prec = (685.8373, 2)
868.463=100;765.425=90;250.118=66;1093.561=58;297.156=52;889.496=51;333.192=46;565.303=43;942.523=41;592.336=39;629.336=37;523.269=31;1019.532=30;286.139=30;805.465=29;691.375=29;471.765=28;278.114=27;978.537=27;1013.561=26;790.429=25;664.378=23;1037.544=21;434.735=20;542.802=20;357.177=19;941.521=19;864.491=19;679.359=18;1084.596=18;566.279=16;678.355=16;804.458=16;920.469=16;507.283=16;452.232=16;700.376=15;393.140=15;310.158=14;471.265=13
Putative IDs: {"NYDNVTVYLNR": 0.99}
Chemical formula: C60H91N17O20 | Mass error: -1.9 ppm | Matched intensity: 30% | Residues whose order the peaks leave open: N1-Y2, Y8-R11
Marked peaks: [(250.12, "a2"), (278.11, "b2"), (393.14, "b3"), (565.30, "y4"), (664.38, "y5"), (765.43, "y6"), (864.49, "y7"), (978.54, "y8"), (1093.56, "y9")]
Probably mixed in: ADVAAHITGTVWK, charge 2, m/z 684.87; its peaks: b3 286.14, y2 333.19, b4 357.18, b7 678.36, y6 691.38, y7 804.46, y8 941.52

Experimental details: This sample is of Myxococcus xanthus origin. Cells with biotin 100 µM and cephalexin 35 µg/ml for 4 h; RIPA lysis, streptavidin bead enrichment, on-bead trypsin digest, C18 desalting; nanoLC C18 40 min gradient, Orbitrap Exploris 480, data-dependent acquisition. Sample conditions: material: cells; treatment: biotin 100 µM and cephalexin 35 µg/ml; time: 4 h; medium: 1% CTT liquid medium; extract: streptavidin enrichment of biotinylated proteins, on-bead tryptic digest. Proteins were cut into peptides with trypsin. Recorded with HCD fragmentation (instrument: Orbitrap Exploris 480).